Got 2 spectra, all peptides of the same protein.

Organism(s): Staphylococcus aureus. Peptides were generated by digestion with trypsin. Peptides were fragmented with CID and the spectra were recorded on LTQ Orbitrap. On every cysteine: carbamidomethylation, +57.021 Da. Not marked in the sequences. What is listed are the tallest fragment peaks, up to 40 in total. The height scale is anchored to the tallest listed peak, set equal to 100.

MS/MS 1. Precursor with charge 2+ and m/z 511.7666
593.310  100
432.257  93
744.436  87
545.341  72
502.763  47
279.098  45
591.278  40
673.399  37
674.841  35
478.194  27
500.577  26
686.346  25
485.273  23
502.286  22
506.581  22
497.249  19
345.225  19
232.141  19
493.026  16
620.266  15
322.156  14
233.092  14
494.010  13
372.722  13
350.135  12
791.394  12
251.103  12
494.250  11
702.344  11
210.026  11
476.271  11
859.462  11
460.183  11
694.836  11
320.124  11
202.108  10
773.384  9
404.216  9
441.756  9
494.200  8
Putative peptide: YDAQLSLGR
Confidence: 0.99
Fragment matches: {"232.141": "y2", "251.103": "a2", "279.098": "b2", "345.225": "y3", "350.135": "b3", "372.722": "y7²⁺", "432.257": "y4", "460.183": "b4-H2O", "478.194": "b4", "502.763": "parent-H2O²⁺", "545.341": "y5", "591.278": "b5", "673.399": "y6", "744.436": "y7", "773.384": "b7-H2O", "791.394": "b7", "859.462": "y8"}

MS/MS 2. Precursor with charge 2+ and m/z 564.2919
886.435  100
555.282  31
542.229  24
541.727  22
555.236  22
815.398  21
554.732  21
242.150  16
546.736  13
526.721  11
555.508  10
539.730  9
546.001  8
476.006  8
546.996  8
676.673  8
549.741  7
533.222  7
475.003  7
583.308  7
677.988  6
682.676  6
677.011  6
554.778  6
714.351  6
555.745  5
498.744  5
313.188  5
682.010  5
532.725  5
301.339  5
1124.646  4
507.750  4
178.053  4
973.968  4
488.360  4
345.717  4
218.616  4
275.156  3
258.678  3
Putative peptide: IQATMATTYK
Confidence: 0.99
Fragment matches: {"242.150": "b2", "313.188": "b3", "498.744": "y9-H2O²⁺", "507.750": "y9²⁺", "555.282": "parent-H2O²⁺", "583.308": "y5", "714.351": "y6", "815.398": "y7", "886.435": "y8"}

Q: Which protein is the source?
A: DNA topoisomerase 3 (topB, Q99S17).

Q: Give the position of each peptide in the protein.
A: YDAQLSLGR (181-189), IQATMATTYK (325-334).

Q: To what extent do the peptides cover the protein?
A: They cover 19 of 711 residues (3%).